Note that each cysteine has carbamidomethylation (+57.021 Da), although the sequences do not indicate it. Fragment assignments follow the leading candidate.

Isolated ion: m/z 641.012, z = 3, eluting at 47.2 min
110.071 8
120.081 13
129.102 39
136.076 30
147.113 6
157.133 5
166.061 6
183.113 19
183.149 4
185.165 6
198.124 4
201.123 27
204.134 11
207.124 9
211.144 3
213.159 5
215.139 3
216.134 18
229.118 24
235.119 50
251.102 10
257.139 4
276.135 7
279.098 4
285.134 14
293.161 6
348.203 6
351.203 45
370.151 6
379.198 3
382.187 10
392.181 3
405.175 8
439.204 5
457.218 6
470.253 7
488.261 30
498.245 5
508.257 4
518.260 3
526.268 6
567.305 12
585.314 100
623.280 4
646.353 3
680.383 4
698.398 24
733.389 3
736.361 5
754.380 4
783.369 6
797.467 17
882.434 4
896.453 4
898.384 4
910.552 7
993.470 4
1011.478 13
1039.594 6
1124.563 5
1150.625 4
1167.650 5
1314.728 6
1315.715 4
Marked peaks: [(147.113, "y1"), (204.134, "y2"), (351.203, "y3"), (488.261, "y4"), (585.314, "y5"), (293.161, "y5^2"), (698.398, "y6"), (797.467, "y7"), (910.552, "y8"), (1039.594, "y9"), (1167.650, "y10"), (1314.728, "y11"), (229.118, "b2"), (392.181, "b3"), (754.380, "b6"), (882.434, "b7"), (1011.478, "b8"), (1124.563, "b9"), (129.102, "y1-18"), (470.253, "y4-18"), (1150.625, "y10-17"), (736.361, "b6-18"), (993.470, "b8-18"), (201.123, "a2"), (183.149, "int. LP-28"), (185.165, "int. LV-28"), (198.124, "int. SK-18"), (207.124, "int. PH-28"), (211.144, "int. LP"), (213.159, "int. LV"), (216.134, "int. SK"), (235.119, "int. PH"), (251.102, "int. YS"), (257.139, "int. HF-28"), (276.135, "int. FQ"), (279.098, "int. DY"), (285.134, "int. HF"), (348.203, "int. LPH"), (379.198, "int. YSK"), (382.187, "int. PHF"), (405.175, "int. FQE"), (518.260, "int. FQEL"), (526.268, "int. YSKF"), (110.071, "Imm-H"), (120.081, "Imm-F"), (136.076, "Imm-Y")]
Suggested sequence: LDYSKFQELVLPHFGK (0.99)
Modified residues: none
Chemical formula: C92H137N21O24
Explained intensity: 86%
Bonds covered: 13 of 15
Measured neutral mass: 1920.014 Da

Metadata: Sample details: run type: standard. MS/MS fragmentation: HCD. No biological sample was used; the peptides were synthesised.